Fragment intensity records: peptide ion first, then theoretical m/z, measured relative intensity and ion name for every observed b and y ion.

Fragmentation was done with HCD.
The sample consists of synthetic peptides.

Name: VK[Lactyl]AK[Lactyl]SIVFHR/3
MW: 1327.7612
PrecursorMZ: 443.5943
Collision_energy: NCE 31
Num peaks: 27
156.5926 59 y2++
175.1190 398 y1
230.1268 130 y3++
279.6610 197 y4++
286.1761 141 b4++
300.1918 342 b2
312.1779 344 y2
329.6921 158 b5++
336.2030 20 y5++
371.2289 202 b3
379.7190 25 y6++
386.2342 12 b6++
435.7684 9 b7++
459.2463 999 y3
479.7771 102 y7++
515.2957 208 y8++
558.3147 941 y4
571.3450 209 b4
615.3537 162 y9++
658.3770 150 b5
671.3987 160 y5
758.4308 389 y6
771.4611 36 b6
870.5295 9 b7
958.5469 72 y7
1017.5979 1 b8
1029.5840 30 y8

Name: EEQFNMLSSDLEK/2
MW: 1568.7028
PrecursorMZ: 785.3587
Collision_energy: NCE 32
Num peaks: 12
147.1128 235 y1
259.0925 353 b2
387.1510 535 b3
389.2395 235 y3
504.2664 146 y4
591.2985 443 y5
678.3304 999 y6
791.4146 745 y7
922.4550 244 y8
1036.4979 150 y9
1183.5664 192 y10
1311.6249 444 y11

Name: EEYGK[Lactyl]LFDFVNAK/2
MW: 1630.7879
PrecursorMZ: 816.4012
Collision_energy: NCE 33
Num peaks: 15
147.1128 333 y1
218.1499 245 y2
259.0925 510 b2
332.1928 619 y3
422.1558 37 b3
431.2613 301 y4
577.3162 54 y9++
578.3297 445 y5
679.2933 77 b5
693.3566 423 y6
840.4250 976 y7
953.5091 999 y8
1153.6252 156 y9
1210.6466 390 y10
1373.7100 162 y11

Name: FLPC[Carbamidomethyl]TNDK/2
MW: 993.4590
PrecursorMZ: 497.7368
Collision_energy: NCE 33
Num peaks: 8
147.1128 122 y1
261.1598 106 b2
262.1397 38 y2
367.6605 885 y6++
376.1827 88 y3
477.2303 230 y4
637.2610 254 y5
734.3138 999 y6

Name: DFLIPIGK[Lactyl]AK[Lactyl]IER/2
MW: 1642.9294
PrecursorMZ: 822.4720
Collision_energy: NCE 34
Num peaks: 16
175.1190 78 y1
263.1026 489 b2
304.1616 15 y2
376.1867 239 b3
417.2456 20 y3
489.2708 11 b4
529.8138 7 y8++
578.3402 100 y9++
617.3617 18 y4
634.8823 5 y10++
688.3988 50 y5
888.5149 24 y6
945.5364 180 y7
1058.6205 57 y8
1155.6732 999 y9
1268.7572 37 y10

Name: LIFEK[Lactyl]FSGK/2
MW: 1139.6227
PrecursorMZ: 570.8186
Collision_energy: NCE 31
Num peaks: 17
147.1128 60 y1
204.1343 86 y2
227.1754 376 b2
291.1663 157 y3
319.6790 2 y5++
374.2438 21 b3
384.2003 2 y6++
438.2347 208 y4
457.7345 163 y7++
469.2551 1 b7++
514.2766 11 y8++
638.3508 278 y5
703.4025 3 b5
767.3934 219 y6
850.4709 1 b6
914.4618 999 y7
1027.5459 96 y8

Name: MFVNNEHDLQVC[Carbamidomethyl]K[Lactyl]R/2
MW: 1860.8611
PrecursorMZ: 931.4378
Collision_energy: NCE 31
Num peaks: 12
175.1190 905 y1
279.1162 999 b2
378.1846 373 b3
492.2275 85 b4
606.2704 261 b5
735.3130 96 b6
744.3239 134 b12++
872.3719 124 b7
987.3989 185 b8
1228.5415 172 b10
1256.6052 111 y9
1327.6100 186 b11

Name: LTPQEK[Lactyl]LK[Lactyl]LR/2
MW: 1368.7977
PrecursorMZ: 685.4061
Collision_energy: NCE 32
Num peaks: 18
175.1190 137 y1
215.1390 104 b2
288.2030 58 y2
385.2082 2 b6++
440.2504 3 b4
465.7846 6 y6++
488.3191 86 y3
529.8138 31 y7++
578.3402 999 y8++
601.4032 83 y4
628.8641 41 y9++
801.5193 87 y5
882.4931 8 b7
930.5618 217 y6
1058.6205 77 y7
1082.6093 3 b8
1155.6732 166 y8
1256.7208 2 y9

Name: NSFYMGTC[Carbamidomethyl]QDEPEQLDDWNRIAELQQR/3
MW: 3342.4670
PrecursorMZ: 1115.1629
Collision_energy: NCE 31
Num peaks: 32
175.1190 387 y1
202.0822 443 b2
216.1217 23 y3++
303.1775 97 y2
349.1506 999 b3
431.2361 78 y3
507.2962 30 y8++
512.2140 347 b4
544.3202 36 y4
643.2545 160 b5
657.3573 85 y10++
673.3628 76 y5
714.8707 191 y11++
744.3999 104 y6
772.3842 230 y12++
801.3236 68 b7
828.9263 158 y13++
892.9556 113 y14++
957.4769 21 y15++
1006.0032 506 y16++
1070.5245 89 y17++
1089.4128 25 b9
1128.0380 166 y18++
1192.0673 49 y19++
1204.4398 14 b10
1272.0826 245 y20++
1313.7073 96 y10
1322.6064 50 y21++
1351.1172 492 y22++
1498.1691 52 y24++
1656.8452 6 y13
1784.9038 116 y14

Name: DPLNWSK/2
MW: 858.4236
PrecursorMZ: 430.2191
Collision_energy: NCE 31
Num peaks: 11
147.1128 999 y1
213.0870 281 b2
234.1448 257 y2
326.1711 61 b3
372.7056 911 y6++
420.2242 248 y3
440.2140 73 b4
534.2671 608 y4
626.2933 20 b5
647.3511 800 y5
744.4039 66 y6

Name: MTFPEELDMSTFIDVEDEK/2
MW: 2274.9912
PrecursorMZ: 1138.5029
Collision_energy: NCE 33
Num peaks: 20
147.1128 263 y1
233.0954 313 b2
276.1554 432 y2
391.1823 546 y3
520.2249 670 y4
619.2933 752 y5
734.3203 999 y6
847.4044 655 y7
948.9246 237 y16++
994.4728 541 y8
1022.4588 125 y17++
1095.5204 438 y9
1182.5525 775 y10
1313.5930 478 y11
1428.6199 749 y12
1429.6014 510 b12
1541.7040 311 y13
1542.6854 276 b13
1670.7466 191 y14
1896.8419 249 y16